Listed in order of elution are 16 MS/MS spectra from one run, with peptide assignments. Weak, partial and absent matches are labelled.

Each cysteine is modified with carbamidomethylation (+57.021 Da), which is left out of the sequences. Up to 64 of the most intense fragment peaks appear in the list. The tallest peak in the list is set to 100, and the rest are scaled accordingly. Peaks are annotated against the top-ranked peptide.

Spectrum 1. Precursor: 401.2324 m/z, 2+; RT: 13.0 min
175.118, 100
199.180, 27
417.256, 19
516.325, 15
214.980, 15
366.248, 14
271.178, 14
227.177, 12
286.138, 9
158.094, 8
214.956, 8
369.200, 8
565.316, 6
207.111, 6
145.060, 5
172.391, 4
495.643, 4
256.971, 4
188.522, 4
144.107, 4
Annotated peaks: 175.118 [y1]; 417.256 [y4]; 516.325 [y5]; 286.138 [b3]; 158.094 [y1-NH3]; 145.060 [a2]
Assignment: GDIVGGKR
Confidence in the match: 90%
Precursor error: -0.3 ppm
Matched intensity: 54%
Protein's organism: Mycobacterium tuberculosis

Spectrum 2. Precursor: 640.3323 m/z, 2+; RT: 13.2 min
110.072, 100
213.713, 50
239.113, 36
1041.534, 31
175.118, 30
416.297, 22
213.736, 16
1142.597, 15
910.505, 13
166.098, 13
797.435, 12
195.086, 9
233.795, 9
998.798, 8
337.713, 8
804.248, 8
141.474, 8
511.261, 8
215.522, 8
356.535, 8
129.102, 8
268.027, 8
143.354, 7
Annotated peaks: 175.118 [y1]; 416.297 [y3]; 797.435 [y6]; 910.505 [y7]; 1041.534 [y8]; 1142.597 [y9]; 239.113 [b2]; 110.072 [immonium H]
Assignment: HTMLHEDLKR
Confidence in the match: 99%
Precursor error: -0.2 ppm
Matched intensity: 60%
Protein's organism: Mycobacterium tuberculosis

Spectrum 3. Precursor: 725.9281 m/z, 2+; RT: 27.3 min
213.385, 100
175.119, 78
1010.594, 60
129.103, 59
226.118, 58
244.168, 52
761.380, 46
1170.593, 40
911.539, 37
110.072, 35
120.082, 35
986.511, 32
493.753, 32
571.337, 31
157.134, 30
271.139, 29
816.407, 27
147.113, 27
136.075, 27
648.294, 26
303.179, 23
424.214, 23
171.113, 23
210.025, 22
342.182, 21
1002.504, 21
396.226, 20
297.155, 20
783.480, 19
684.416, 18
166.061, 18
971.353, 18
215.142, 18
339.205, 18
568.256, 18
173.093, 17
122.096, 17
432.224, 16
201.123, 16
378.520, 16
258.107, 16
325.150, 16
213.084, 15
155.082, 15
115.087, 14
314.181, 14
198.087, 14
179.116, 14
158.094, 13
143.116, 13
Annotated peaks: 147.113 [y1]; 244.168 [y2]; 571.337 [y5]; 684.416 [y6]; 783.480 [y7]; 911.539 [y8]; 1010.594 [y9]; 271.139 [b3]; 342.182 [b4]; 325.150 [b4-NH3]; 424.214 [b5-NH3]; 129.103 [a2]; 314.181 [a4]
Assignment: VGNAVVQVIGNRPK
Confidence in the match: 99%
Precursor error: +0.0 ppm
Matched intensity: 29%
Protein's organism: Mycobacterium tuberculosis

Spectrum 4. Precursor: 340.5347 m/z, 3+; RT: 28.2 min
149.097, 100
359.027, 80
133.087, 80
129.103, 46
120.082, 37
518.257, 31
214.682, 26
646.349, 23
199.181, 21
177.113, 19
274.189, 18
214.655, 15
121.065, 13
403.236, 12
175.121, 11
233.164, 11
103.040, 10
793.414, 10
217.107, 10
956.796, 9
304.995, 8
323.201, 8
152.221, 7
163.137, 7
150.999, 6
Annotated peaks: 175.121 [y1]; 274.189 [y2]; 403.236 [y3]; 518.257 [y4]; 646.349 [y5]; 793.414 [y6]; 199.181 [a2]; 120.082 [immonium F]
Assignment: LLFKDEVR
Confidence in the match: 99%
Precursor error: +1.1 ppm
Matched intensity: 26%
Protein's organism: Mycobacterium tuberculosis

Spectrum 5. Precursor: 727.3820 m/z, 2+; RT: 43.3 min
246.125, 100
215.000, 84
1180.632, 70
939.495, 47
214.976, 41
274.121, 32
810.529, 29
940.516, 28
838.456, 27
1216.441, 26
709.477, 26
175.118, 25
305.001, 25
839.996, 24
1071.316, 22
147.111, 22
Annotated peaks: 175.118 [y1]; 838.456 [y7]; 939.495 [y8]; 1180.632 [y11]; 274.121 [b2]; 246.125 [a2]
Assignment: CIAGLTANVEHLR
Confidence in the match: 90%
Precursor error: -0.9 ppm
Matched intensity: 48%
Protein's organism: Mycobacterium tuberculosis

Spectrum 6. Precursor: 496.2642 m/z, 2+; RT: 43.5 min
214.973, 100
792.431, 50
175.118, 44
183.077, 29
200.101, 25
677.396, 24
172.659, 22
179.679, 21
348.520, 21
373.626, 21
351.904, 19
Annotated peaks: 175.118 [y1]; 677.396 [y5]; 792.431 [y6]; 200.101 [b2]; 183.077 [b2-NH3]
Assignment: AQDLLFER
Confidence in the match: 90%
Precursor error: +0.4 ppm
Matched intensity: 46%
Protein's organism: Mycobacterium tuberculosis

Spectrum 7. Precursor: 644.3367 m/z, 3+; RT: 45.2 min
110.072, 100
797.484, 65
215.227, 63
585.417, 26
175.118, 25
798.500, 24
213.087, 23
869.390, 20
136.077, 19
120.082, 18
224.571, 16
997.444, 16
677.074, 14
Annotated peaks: 175.118 [y1]; 585.417 [y5]; 797.484 [y7]; 869.390 [b8]; 997.444 [b9]; 213.087 [b2-H2O]; 110.072 [immonium H]
Assignment: (ac)-STVHSSIDQHPDLLALR
Confidence in the match: 90%
Precursor error: -1.3 ppm
Matched intensity: 64%
Protein's organism: Mycobacterium tuberculosis

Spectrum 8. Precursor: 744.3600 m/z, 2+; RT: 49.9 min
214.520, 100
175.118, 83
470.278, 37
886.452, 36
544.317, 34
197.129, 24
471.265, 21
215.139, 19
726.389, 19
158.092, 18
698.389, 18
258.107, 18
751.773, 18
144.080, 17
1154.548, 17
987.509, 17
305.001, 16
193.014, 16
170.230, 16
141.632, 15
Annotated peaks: 175.118 [y1]; 471.265 [y5]; 698.389 [y7]; 886.452 [y9]; 987.509 [y10]; 158.092 [y1-NH3]; 215.139 [a2]
Assignment: ELEETGMLNPAAGR
Confidence in the match: 90%
Precursor error: -2.1 ppm
Matched intensity: 38%

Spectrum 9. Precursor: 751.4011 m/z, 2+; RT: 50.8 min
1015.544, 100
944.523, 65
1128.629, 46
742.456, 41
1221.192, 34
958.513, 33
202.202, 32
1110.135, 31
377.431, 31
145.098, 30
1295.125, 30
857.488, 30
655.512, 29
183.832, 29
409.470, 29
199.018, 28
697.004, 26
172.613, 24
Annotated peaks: 742.456 [y7]; 857.488 [y8]; 944.523 [y9]; 1015.544 [y10]; 1128.629 [y11]; 145.098 [a2]
Assignment: TAGGSLASDAQLAALR
Confidence in the match: 90%
Precursor error: -1.3 ppm
Matched intensity: 47%
Protein's organism: Mycobacterium tuberculosis

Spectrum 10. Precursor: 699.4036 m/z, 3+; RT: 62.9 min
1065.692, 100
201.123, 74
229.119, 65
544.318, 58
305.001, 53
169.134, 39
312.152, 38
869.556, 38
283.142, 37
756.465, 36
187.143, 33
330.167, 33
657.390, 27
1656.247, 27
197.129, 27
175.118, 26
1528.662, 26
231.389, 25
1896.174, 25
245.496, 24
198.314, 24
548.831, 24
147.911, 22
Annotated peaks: 175.118 [y1]; 544.318 [y5]; 756.465 [y7]; 869.556 [y8]; 1065.692 [y10]; 229.119 [b2]; 330.167 [b3]; 312.152 [b3-H2O]; 201.123 [a2]; 169.134 [int PV-CO]; 197.129 [int PV]
Assignment: VETLGTSTEIPVLVLPSGKR
Confidence in the match: 90%
Precursor error: +0.0 ppm
Matched intensity: 61%
Protein's organism: Mycobacterium tuberculosis

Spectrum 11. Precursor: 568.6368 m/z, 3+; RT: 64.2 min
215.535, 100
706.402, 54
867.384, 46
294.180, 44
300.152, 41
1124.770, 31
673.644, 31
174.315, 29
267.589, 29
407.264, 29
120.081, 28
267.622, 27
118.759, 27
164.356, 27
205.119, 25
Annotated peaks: 294.180 [y2]; 407.264 [y3]; 706.402 [y6]; 867.384 [b9-H2O]; 120.081 [immonium F]
Assignment: TRPPSDGSSLLDALFK
Confidence in the match: 60%

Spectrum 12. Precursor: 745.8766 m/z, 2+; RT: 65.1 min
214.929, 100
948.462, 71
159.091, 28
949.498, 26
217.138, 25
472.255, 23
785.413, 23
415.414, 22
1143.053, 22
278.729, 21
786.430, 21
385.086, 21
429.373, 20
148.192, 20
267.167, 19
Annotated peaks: 472.255 [y4]; 785.413 [y7]; 948.462 [b9]
Assignment: AGISDVYELAPAER
Confidence in the match: 60%

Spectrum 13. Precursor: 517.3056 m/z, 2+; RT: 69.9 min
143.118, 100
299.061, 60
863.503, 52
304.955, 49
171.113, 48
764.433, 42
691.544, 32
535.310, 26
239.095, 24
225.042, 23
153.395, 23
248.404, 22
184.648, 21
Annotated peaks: 764.433 [y6]; 863.503 [y7]; 171.113 [b2]; 143.118 [a2]
Assignment: AVVSELFLR
Confidence in the match: 90%
Precursor error: -0.1 ppm
Matched intensity: 46%

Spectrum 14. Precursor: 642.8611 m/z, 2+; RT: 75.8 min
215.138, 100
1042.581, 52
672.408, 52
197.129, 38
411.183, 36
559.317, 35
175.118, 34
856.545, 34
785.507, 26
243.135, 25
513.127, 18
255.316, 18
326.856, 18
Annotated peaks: 175.118 [y1]; 559.317 [y5]; 672.408 [y6]; 1042.581 [y10]; 243.135 [b2]; 411.183 [b4-H2O]; 215.138 [a2]
Assignment: EIADALLAALER
Confidence in the match: 90%
Precursor error: -0.7 ppm
Matched intensity: 69%

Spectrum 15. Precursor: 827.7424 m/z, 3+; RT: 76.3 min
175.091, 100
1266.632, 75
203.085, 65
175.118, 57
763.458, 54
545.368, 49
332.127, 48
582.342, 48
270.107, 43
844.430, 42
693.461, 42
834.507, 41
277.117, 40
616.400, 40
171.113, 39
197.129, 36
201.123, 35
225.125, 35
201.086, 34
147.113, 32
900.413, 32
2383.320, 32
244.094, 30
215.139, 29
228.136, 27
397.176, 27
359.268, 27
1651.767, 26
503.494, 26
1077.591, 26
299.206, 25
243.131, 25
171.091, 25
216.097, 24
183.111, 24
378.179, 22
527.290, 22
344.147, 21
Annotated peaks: 175.118 [y1]; 582.342 [y4]; 844.430 [y6]; 1266.632 [y10]; 203.085 [b2]; 332.127 [b3]; 175.091 [a2]
Assignment: AMEASELVAEALGEHVFDFFLR
Confidence in the match: 90%
Precursor error: +0.3 ppm
Matched intensity: 31%
Protein's organism: Mycobacterium tuberculosis

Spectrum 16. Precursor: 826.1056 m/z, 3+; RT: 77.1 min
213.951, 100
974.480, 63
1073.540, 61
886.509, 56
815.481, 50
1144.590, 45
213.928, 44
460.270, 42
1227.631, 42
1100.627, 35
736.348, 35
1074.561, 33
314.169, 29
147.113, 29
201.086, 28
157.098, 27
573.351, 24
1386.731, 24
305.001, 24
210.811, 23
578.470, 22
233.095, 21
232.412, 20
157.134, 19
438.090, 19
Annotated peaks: 147.113 [y1]; 460.270 [y4]; 573.351 [y5]; 815.481 [y7]; 886.509 [y8]; 1100.627 [y10]; 974.480 [b9]; 1144.590 [b11]; 1073.540 [b20++]; 1386.731 [y13-NH3]; 1227.631 [b12-H2O]; 201.086 [int AE]; 233.095 [int TM]; 314.169 [int AEL]
Assignment: (pyro)-QLLPTEHTAVATMDVAELIEAIK
Confidence in the match: 90%
Precursor error: +0.8 ppm
Matched intensity: 60%
Protein's organism: Mycobacterium tuberculosis

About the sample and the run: The sample was sourced from Mycobacterium tuberculosis. Sample details: material: cells; medium: Middlebrook 7H9 with OADC; extract: whole-cell lysate, in-gel trypsin digest. Protease for the digest: trypsin. Run on Q Exactive.